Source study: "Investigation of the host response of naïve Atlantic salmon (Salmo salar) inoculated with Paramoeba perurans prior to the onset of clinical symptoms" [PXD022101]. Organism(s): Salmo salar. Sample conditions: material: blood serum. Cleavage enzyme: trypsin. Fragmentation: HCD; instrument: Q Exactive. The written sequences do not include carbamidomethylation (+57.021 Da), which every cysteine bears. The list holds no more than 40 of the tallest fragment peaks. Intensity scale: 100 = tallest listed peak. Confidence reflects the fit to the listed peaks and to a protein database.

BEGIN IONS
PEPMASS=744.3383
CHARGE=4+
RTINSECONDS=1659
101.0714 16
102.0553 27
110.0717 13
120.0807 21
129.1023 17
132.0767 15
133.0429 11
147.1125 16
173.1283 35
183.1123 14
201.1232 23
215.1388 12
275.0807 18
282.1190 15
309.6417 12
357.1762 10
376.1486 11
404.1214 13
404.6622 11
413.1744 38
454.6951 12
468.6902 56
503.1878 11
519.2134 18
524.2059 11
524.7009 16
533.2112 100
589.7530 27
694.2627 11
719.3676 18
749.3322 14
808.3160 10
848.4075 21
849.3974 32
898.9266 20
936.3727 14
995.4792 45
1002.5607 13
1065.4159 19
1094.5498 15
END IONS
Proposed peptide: GSHSHGMGGQEIVTVNCEVFENENSKK - near certain, 99%
Modifications: only the fixed ones
Calculated mass: 2973.3345 Da
Precursor error: -3.5 ppm
Matched intensity: 83%
Bond coverage: 13 of 26
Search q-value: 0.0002
From protein: Fetuin B (fetub, A0A1S3KK24)
Location: 236-262
Peak identities:
101.0714  imm. Q
102.0553  imm. E
110.0717  imm. H
120.0807  imm. F
129.1023  y1-H2O
133.0429  imm. C(cam)
147.1125  y1
173.1283  int VT-CO
183.1123  int VT-H2O
201.1232  int VT
275.0807  int NC
282.1190  b3
376.1486  b8++
404.1214  int NCE
404.6622  b9++
468.6902  b10++
503.1878  int VNCE
524.2059  b11-H2O++
524.7009  b11-NH3++
533.2112  b11++
589.7530  b12++
719.3676  y6
749.3322  y12++
808.3160  b9
848.4075  y7
849.3974  y14++
898.9266  y15++
936.3727  b10
995.4792  y8
1065.4159  b11
1094.5498  y9